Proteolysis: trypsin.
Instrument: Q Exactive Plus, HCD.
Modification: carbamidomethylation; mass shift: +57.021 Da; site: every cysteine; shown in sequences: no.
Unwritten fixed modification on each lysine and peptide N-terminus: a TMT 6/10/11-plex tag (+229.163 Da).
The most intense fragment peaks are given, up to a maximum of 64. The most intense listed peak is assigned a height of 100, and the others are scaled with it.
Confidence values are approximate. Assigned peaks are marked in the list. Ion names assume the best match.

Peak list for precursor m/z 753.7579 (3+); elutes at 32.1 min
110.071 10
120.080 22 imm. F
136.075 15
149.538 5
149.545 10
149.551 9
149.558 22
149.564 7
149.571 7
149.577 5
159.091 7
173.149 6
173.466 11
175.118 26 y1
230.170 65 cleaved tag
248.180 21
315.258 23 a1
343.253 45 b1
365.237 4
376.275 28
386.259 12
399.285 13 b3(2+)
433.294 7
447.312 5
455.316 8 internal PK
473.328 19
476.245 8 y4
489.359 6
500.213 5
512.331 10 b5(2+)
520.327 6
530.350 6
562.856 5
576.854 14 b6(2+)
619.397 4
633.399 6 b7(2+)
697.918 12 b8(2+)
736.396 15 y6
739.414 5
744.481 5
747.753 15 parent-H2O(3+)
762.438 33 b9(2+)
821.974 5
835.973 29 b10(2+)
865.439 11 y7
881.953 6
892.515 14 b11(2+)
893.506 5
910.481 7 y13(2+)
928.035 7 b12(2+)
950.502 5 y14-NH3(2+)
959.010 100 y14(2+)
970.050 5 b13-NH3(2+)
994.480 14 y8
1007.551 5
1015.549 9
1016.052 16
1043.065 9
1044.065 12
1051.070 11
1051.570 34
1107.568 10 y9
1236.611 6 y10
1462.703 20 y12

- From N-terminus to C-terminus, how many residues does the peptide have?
  A total of 15 residues.

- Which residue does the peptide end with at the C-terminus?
  R, that is, arginine.

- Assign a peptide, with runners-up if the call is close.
  1. LPKPEEIEEFLATER	0.99

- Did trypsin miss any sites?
  No, none.

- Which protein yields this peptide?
  Small ribosomal subunit protein uS10m (CTHT_0022500, G0S4E2, Chaetomium thermophilum), residues 315 to 329.